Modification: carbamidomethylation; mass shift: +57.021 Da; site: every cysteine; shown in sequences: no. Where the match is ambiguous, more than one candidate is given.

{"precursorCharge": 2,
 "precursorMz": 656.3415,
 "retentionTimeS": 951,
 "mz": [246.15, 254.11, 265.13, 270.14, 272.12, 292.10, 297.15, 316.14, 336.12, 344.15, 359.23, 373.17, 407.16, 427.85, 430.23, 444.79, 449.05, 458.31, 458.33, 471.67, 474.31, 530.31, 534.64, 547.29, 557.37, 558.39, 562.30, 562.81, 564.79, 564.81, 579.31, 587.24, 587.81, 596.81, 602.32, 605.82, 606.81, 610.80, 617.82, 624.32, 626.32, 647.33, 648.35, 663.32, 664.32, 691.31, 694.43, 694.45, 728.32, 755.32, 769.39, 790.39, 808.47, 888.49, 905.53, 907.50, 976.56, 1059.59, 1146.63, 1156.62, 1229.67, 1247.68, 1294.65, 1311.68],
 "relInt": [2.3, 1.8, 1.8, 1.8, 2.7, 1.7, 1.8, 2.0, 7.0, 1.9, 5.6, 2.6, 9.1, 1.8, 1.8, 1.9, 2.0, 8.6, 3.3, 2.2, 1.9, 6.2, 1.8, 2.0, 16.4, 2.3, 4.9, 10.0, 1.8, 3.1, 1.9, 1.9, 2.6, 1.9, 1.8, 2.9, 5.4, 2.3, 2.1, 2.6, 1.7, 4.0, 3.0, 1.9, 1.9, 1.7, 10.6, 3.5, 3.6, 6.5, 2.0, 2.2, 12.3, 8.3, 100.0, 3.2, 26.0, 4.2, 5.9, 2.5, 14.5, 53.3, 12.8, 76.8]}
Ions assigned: y_4 = 458.31, y_5 = 557.37, y_6 = 694.43, y_7 = 808.47, y_8 = 905.53, y_9 = 976.56, y_10++ = 562.30, y_11++ = 605.82, b_3 = 336.12, b_4 = 407.16, b_7 = 755.32, y_8-NH3 = 888.49, y_10-CH4SO++ = 530.31, y_11-CH4SO = 1146.63, y_11-H2O++ = 596.81, b_3-CH4SO = 272.12, b_7-CH4SO = 691.31, p-H2O++ = 647.33, p = 1311.68, internal PNHVV = 547.29
Possible peptides:
- TSM(ox)APNHVVLAR, secure
PTMs: oxidation on M3; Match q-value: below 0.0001; Order not fixed by the main ion series: V9-R12

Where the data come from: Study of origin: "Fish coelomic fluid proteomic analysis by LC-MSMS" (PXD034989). Cleaved with trypsin. MS used: timsTOF Pro.